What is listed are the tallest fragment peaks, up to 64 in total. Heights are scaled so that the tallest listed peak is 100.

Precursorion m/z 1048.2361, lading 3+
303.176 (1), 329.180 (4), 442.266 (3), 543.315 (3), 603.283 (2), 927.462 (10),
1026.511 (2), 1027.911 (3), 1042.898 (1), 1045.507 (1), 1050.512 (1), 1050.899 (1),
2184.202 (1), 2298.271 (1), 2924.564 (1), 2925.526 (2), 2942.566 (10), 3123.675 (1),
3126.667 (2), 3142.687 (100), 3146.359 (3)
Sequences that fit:
#1 TVQLTSSELESTLETLKAENQPIRDVLK: 60%
Neutral mass: 3141.686 Da
Peaks accounted for: 3142.687 -> precursor; 2942.566 -> y26; 329.180 -> b3; 442.266 -> b4; 543.315 -> b5; 2925.526 -> y26-NH3; 2924.564 -> y26-H2O; 2184.202 -> y19

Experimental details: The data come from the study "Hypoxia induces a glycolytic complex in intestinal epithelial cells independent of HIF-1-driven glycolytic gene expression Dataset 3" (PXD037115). Organism: Homo sapiens. The sample: strain: Caco-2; material: cells. Digestion was done with trypsin. The mass spectrometer used for acquisition was Q Exactive. The peak lists were processed by MaxQuant, which moves fragments of known charge to their 1+ m/z.